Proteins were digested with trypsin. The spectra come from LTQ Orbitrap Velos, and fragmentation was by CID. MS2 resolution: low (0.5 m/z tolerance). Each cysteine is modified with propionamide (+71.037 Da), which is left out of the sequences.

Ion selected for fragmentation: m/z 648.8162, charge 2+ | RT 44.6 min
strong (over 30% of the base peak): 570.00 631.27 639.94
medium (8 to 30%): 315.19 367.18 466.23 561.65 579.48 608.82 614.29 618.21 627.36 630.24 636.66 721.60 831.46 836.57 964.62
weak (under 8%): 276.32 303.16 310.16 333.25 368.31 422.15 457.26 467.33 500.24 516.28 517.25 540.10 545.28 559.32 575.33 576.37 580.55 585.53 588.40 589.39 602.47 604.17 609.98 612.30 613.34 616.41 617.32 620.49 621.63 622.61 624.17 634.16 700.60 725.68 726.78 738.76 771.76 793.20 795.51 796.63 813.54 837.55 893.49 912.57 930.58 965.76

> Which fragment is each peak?
367.18: y(3)
466.23: y(4)
579.48: y(5)
721.60: y(7)
836.57: y(8)
964.62: y(9)
570.00: y(10)(2+)
333.25: b(3)
576.37: b(5)
831.46: b(8)
930.58: b(9)
315.19: b(3)-H2O
559.32: b(5)-NH3
630.24: b(6)-NH3
813.54: b(8)-H2O
912.57: b(9)-H2O
639.94: precursor-H2O(2+)
368.31: y(3) isotope
467.33: y(4) isotope
580.55: y(5) isotope
837.55: y(8) isotope
965.76: y(9) isotope

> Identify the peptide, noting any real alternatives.
GTCQDAAIVGYK
How sure: 99%

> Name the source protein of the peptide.
Profilin-1 (PFN1, P07737), residues 15 to 26.